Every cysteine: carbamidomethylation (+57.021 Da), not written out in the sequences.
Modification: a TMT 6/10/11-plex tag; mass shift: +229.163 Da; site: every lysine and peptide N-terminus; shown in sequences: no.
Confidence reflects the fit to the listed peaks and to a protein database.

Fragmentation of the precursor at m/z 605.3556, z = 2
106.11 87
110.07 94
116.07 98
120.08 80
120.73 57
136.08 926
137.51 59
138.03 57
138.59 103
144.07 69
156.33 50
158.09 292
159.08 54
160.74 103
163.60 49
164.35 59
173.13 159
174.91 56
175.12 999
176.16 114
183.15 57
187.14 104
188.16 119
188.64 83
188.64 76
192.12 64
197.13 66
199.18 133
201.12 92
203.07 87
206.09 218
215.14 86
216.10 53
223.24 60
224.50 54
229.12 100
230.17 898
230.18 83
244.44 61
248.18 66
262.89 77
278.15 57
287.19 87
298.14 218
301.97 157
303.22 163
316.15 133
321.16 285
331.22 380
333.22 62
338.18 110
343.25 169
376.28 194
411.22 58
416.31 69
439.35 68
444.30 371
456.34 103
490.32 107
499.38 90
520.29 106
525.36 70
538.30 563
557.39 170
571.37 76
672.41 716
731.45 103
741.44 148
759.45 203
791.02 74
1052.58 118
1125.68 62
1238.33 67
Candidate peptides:
1. TLLDSLYR, 99%
Mods: only the fixed ones
Monoisotopic mass: 1208.6968 Da
Source protein: Protein piwi (piwi, Q9VKM1)
Location: 492-499
Order not fixed by the main ion series: none
Ion assignments:
imm Y	136.08
y1-NH3	158.09
int SL-CO	173.13
y1	175.12
int SL	201.12
int DS	203.07
int LD	229.12
tag ion	230.17
int LDS-H2O	298.14
a1	303.22
int LDS	316.15
y2-NH3	321.16
b1	331.22
y2	338.18
a2	416.31
b2	444.30
y4-H2O	520.29
y4	538.30
b3	557.39
b4	672.41
a5	731.45
b5-H2O	741.44
b5	759.45

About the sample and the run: The analysed material came from Drosophila melanogaster. The sample: material: whole embryos; time: 3-5 h after egg laying (post-MZT); extract: iPOND streptavidin pull-down of EdU-labelled nascent chromatin; multiplexed conditions: EdU pulse and thymidine chase replicates. Digest: trypsin. Fragmentation | HCD.